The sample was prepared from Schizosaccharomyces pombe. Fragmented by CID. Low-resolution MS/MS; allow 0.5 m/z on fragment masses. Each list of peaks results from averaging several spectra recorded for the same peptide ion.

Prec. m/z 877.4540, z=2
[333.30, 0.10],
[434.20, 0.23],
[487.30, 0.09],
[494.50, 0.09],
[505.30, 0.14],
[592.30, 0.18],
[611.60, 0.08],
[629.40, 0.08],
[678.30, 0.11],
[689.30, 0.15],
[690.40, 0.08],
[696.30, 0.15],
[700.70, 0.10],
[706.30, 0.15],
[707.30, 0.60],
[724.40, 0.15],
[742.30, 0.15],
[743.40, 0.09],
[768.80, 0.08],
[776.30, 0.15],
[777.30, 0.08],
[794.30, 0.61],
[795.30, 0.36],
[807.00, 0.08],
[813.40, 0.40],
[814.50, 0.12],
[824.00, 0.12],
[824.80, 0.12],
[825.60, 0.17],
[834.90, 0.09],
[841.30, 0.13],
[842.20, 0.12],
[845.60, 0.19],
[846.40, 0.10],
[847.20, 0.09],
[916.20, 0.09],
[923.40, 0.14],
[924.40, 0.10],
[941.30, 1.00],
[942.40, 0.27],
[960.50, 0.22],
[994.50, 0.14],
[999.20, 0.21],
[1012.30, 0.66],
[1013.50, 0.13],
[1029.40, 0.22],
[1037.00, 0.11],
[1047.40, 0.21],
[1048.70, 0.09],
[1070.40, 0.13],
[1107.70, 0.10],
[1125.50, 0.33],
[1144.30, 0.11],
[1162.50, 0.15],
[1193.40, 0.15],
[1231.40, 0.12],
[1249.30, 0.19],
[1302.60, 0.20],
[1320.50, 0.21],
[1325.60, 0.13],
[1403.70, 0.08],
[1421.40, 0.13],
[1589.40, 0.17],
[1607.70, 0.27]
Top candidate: VTEVSLLAFSDSATWK (secure, 99%)
Elemental formula: C80H124N18O26
Share of listed intensity explained: 65%
Backbone bonds with an ion: 10 of 15
From protein: Uncharacterized N-acetyltransferase C56E4.07 (SPAC56E4.07, O14195)
Residues: 23-38
Marked peaks: 434.20 = y3, 505.30 = y4, 592.30 = y5, 629.40 = b6, 689.30 = y6-H2O, 690.40 = y6-H2O 13C, 707.30 = y6, 724.40 = b7-H2O, 742.30 = b7, 743.40 = b7 13C, 776.30 = y7-H2O, 794.30 = y7, 795.30 = y7 13C, 813.40 = b8, 814.50 = b8 13C, 923.40 = y8-H2O, 924.40 = y8-H2O 13C, 941.30 = y8, 942.40 = y8 13C, 960.50 = b9, 1012.30 = y9, 1029.40 = b10-H2O, 1047.40 = b10, 1125.50 = y10, 1162.50 = b11, 1302.60 = b13-H2O, 1320.50 = b13, 1325.60 = y12, 1403.70 = b14-H2O, 1607.70 = b15